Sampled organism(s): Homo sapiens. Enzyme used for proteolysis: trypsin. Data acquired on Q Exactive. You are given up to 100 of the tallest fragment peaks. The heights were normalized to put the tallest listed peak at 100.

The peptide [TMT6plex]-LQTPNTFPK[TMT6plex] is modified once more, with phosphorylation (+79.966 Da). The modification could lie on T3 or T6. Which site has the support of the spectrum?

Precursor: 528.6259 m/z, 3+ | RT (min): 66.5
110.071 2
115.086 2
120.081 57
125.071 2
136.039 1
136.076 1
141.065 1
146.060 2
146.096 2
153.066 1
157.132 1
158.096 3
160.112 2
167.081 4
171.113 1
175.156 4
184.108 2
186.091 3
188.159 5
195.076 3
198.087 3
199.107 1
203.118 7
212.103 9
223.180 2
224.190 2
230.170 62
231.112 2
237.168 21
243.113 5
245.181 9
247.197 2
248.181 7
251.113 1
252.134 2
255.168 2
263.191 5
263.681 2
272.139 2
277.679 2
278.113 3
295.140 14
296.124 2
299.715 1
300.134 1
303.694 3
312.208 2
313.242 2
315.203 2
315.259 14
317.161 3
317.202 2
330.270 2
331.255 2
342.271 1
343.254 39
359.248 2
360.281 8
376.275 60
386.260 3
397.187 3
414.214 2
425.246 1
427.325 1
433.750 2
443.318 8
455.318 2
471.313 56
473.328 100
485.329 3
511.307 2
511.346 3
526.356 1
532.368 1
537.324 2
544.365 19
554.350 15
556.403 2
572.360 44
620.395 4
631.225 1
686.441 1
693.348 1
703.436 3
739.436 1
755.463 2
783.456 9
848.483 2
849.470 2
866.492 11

T6 is the site: [TMT6plex]-LQTPNT[Phospho]FPK[TMT6plex]. Localization to T6 is in line with b3 at 572.360 and b5 at 783.456; localization to T3 is not.

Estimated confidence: 99%
Fragment annotation:
473.328: y2
230.170: intact tag
376.275: y1
120.081: imm. F
471.313: b2
572.360: b3
343.254: b1
237.168: y2^2
544.365: a3
554.350: b3-18
315.259: a1
866.492: b6-98
212.103: internal PN
783.456: b5
443.318: a2
620.395: y3
703.436: y4-98
755.463: a5
359.248: y1-17
455.318: y2-18
184.108: internal PN-28
199.107: internal TP
171.113: internal TP-28